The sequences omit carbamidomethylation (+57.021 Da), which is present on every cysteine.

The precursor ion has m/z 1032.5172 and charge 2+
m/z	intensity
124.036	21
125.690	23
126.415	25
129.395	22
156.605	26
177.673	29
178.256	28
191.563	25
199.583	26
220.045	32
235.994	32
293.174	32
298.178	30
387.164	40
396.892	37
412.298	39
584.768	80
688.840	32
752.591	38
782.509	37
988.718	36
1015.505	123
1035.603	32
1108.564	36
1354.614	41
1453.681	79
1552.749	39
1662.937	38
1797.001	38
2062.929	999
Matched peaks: 1354.61 is y11 | 1453.68 is y12 | 1552.75 is y13
Candidate sequences:
1) GAQAAIVVYDITNEESFAR(+10.01) 60%
2) none of these 40%
Precursor neutral mass: 2063.020 Da

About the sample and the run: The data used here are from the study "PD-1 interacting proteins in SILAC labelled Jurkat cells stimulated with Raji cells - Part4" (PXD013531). Material from Homo sapiens was analysed. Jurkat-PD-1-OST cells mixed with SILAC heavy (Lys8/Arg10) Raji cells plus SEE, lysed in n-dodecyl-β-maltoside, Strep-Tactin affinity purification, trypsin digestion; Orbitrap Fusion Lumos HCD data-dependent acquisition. Conditions of this sample: strain: Jurkat T cells with heavy-labelled Raji B cells; material: PD-1-OST affinity-purified complexes from cell lysate; extract: Strep-Tactin affinity purification. Protease for the digest: trypsin. Instrument used: Orbitrap Fusion Lumos. The software merged each recognised isotope cluster into one peak at charge 1.